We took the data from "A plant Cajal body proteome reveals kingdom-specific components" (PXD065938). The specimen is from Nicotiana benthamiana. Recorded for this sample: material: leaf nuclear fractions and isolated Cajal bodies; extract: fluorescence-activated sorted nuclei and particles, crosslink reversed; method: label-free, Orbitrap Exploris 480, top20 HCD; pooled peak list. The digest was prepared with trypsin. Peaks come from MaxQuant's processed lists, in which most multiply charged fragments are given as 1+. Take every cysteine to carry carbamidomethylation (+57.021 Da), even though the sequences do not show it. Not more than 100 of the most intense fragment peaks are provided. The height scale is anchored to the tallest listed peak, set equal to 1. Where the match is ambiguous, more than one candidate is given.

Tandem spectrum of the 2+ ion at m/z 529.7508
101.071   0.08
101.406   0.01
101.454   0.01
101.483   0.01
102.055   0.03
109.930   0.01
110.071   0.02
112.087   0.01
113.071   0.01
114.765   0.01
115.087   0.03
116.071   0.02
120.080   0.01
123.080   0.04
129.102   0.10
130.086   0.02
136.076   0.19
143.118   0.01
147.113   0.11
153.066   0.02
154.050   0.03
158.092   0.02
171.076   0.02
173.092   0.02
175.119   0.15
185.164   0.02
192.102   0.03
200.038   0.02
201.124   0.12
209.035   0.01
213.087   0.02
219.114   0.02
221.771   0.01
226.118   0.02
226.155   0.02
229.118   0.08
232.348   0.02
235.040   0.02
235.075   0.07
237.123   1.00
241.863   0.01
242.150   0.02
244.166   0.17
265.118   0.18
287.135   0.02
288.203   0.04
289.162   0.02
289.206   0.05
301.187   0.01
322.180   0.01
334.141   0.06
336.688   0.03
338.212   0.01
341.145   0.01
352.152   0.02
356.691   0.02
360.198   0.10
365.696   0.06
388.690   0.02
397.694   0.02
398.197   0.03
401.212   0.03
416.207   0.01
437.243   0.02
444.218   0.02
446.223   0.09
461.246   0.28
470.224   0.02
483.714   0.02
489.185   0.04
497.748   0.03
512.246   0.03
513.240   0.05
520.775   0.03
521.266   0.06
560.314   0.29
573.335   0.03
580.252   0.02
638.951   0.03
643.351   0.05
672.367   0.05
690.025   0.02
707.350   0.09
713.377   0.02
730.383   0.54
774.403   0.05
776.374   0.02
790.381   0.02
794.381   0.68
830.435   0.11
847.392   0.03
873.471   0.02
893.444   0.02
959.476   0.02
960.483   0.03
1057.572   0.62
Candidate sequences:
1. TYSM(+15.99)VTANR | confident, 99%
Monoisotopic mass: 1057.4862 Da
Matched intensity: 60%
Bond coverage: 7 of 8
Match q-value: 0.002
Neutral mass: 1057.487 Da
Peptide ends: one end was not made by the enzyme
Residues whose order the peaks leave open: T1-Y2
Explained peaks:
ion	m/z
y1	175.119
y2	289.162
y3	360.198
y4	461.246
y5	560.314
y6	707.350
y7	794.381
y7++	397.694
b2	265.118
b3	352.152
y1-NH3	158.092
y4-NH3	444.218
y6-CH4SO	643.351
y7-CH4SO	730.383
y7-H2O	776.374
y7-CH4SO++	365.696
y7-H2O++	388.690
y8-CH4SO	893.444
y8-H2O++	470.224
b3-H2O	334.141
a2	237.123
prec-CH4SO++	497.748
int TA	173.092
int VT	201.124
int SM(+15.99)	235.075
int TAN	287.135
Imm-R-NH3	112.087
Imm-Y	136.076